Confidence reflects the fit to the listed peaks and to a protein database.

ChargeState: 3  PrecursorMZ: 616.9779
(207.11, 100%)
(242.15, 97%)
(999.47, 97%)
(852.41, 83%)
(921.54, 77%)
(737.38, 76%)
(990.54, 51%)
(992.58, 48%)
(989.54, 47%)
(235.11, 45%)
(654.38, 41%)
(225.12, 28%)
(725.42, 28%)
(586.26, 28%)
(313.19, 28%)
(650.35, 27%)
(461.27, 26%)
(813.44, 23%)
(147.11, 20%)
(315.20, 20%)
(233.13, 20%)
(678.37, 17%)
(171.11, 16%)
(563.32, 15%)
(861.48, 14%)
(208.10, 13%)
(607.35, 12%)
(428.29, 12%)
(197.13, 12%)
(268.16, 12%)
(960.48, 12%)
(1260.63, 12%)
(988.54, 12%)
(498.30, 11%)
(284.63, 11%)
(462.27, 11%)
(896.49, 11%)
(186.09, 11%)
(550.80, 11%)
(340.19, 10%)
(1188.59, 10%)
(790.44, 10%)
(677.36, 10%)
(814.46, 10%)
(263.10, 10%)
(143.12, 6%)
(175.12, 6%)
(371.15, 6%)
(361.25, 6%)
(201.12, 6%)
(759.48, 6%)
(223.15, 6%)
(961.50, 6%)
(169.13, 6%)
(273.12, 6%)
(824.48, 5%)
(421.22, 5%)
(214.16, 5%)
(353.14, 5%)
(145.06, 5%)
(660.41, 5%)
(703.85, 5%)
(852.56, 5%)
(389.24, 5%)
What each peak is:
| m/z | ion |
|---|---|
| 813.44 | y7+ |
| 147.11 | y1+ |
| 171.11 | b2+ |
| 960.48 | y8+ |
| 498.30 | y4+ |
| 1188.59 | y10+ |
| 143.12 | a2+ |
| 361.25 | y3+ |
| 703.85 | y12++ |
Rank 1: LGSGQFAEVM[+15.9949]SEVHTIK (90%)
Modified residues: oxidation on M10
Precursor error: +1.7 ppm
Explained intensity: 8%
Cleavages seen: 8 of 16
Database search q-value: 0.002
Observed mass: 1847.912 Da
Stretches of unproven order: L1-G2, S3-Q5, F6-A7, E8-V9, S11-V13, T15-I16
Looks chimeric with: HITSM[+15.9949]PYFDGYQLEK/3 at m/z 615.62, with y3+ 389.24, b5+ 586.26, y6+ 737.38, y7+ 852.41, y8+ 999.47

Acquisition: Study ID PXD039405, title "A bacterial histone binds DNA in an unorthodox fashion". Sample details: organism: Bdellovibrio bacteriovorus; material: cells; extract: whole cell extract; method: Q Exactive, HCD, 120 min gradient. Protein cleavage by trypsin. Fragmented using HCD.